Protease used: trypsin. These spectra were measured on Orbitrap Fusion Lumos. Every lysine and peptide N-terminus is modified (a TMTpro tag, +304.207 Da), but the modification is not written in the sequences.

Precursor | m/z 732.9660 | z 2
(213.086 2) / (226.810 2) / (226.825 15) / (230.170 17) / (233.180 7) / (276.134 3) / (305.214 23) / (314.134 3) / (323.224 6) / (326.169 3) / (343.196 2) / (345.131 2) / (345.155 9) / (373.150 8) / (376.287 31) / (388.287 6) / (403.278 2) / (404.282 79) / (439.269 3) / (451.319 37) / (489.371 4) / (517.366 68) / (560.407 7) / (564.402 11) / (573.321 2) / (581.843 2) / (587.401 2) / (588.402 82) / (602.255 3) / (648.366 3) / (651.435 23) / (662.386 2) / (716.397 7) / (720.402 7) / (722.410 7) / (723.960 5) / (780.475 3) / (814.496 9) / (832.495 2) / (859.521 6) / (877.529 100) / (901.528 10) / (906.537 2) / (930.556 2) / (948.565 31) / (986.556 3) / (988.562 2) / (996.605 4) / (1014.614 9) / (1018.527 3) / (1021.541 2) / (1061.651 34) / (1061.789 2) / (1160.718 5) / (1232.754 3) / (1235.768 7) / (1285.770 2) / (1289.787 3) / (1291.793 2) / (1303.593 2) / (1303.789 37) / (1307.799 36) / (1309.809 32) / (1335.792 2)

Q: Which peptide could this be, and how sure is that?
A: VLAPESLK
How sure: very high, 99%

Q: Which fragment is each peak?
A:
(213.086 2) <?> / (226.810 2) <?> / (226.825 15) <?> / (230.170 17) <?> / (233.180 7) <?> / (276.134 3) <?> / (305.214 23) <intact tag> / (314.134 3) <PES internal> / (323.224 6) <?> / (326.169 3) <?> / (343.196 2) <?> / (345.131 2) <?> / (345.155 9) <?> / (373.150 8) <?> / (376.287 31) <a1> / (388.287 6) <?> / (403.278 2) <?> / (404.282 79) <b1> / (439.269 3) <y5^2> / (451.319 37) <y1> / (489.371 4) <a2> / (517.366 68) <b2> / (560.407 7) <a3> / (564.402 11) <y2> / (573.321 2) <?> / (581.843 2) <?> / (587.401 2) <?> / (588.402 82) <b3> / (602.255 3) <?> / (648.366 3) <?> / (651.435 23) <y3> / (662.386 2) <?> / (716.397 7) <?> / (720.402 7) <?> / (722.410 7) <?> / (723.960 5) <precursor-18^2> / (780.475 3) <y4> / (814.496 9) <b5> / (832.495 2) <?> / (859.521 6) <y5-18> / (877.529 100) <y5> / (901.528 10) <b6> / (906.537 2) <?> / (930.556 2) <y6-18> / (948.565 31) <y6> / (986.556 3) <?> / (988.562 2) <?> / (996.605 4) <b7-18> / (1014.614 9) <b7> / (1018.527 3) <?> / (1021.541 2) <?> / (1061.651 34) <y7> / (1061.789 2) <?> / (1160.718 5) <?> / (1232.754 3) <?> / (1235.768 7) <?> / (1285.770 2) <?> / (1289.787 3) <?> / (1291.793 2) <?> / (1303.593 2) <?> / (1303.789 37) <?> / (1307.799 36) <?> / (1309.809 32) <?> / (1335.792 2) <?>

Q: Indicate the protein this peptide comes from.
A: Methionyl-tRNA formyltransferase (fmt, Q6MJL7), residues 63 to 70.

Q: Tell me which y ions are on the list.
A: y1, y2, y3, y4, y5, y6 and y7.

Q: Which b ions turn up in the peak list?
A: b1, b2, b3, b5, b6 and b7.